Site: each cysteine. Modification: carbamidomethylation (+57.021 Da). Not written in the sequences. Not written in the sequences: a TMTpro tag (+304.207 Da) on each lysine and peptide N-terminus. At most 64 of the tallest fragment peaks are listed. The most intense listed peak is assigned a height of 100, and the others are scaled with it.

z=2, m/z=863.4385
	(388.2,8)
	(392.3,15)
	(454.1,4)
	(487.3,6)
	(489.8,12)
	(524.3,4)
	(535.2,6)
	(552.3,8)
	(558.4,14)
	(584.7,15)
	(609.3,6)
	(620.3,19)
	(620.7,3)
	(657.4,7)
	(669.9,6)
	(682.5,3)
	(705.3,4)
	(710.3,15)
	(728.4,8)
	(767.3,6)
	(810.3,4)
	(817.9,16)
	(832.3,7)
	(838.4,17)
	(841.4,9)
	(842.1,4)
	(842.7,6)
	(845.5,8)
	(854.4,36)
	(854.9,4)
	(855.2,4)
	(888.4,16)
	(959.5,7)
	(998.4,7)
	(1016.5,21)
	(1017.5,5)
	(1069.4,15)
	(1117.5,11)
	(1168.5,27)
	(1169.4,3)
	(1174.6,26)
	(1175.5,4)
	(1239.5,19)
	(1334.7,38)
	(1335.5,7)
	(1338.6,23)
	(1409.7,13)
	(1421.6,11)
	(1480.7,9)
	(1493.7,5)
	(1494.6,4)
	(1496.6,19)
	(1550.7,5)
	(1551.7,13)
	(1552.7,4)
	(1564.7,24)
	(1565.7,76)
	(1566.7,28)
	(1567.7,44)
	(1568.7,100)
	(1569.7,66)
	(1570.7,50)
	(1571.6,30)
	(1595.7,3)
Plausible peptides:
1. SCGTGACAVAVAAAR - 99%
PTMs: only the fixed ones | Monoisotopic mass: 1724.8623 Da | Error: +0.1 ppm | Matched intensity: 42% | Cleavages seen: 14 of 14 | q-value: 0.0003
Matched peaks:
ion	m/z
y4	388.2
y5 +V	487.3
y6 +A	558.4
y7 +V	657.4
y8 +A	728.4
y9 +C	888.4
y10 +A	959.5
y11 +G	1016.5
y12 +T	1117.5
y13 +G	1174.6
y14 +C	1334.7
b1 +S	392.3
b2 +C	552.3
b3 +G	609.3
b4 +T	710.3
b5 +G	767.3
b6 +A	838.4
b7 +C	998.4
b8 +A	1069.4
b9 +V	1168.5
b10 +A	1239.5
b11 +V	1338.6
b12 +A	1409.7
b13 +A	1480.7
b14 +A	1551.7
a2	524.3
a4	682.5
a6	810.3
precursor-H2O^2	854.4
y11 M+1	1017.5
b9 M+1	1169.4
y13 M+1	1175.5
y14 M+1	1335.5
b14 M+1	1552.7

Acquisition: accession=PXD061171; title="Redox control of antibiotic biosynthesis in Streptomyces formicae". Organism(s): Streptomyces formicae. Sample conditions: material: whole-cell biomass; medium: SFM agar; time: 5 days growth. The sample was digested using trypsin. Spectra were recorded on Orbitrap Eclipse using CID fragmentation. Low-resolution MS/MS; allow 0.5 m/z on fragment masses.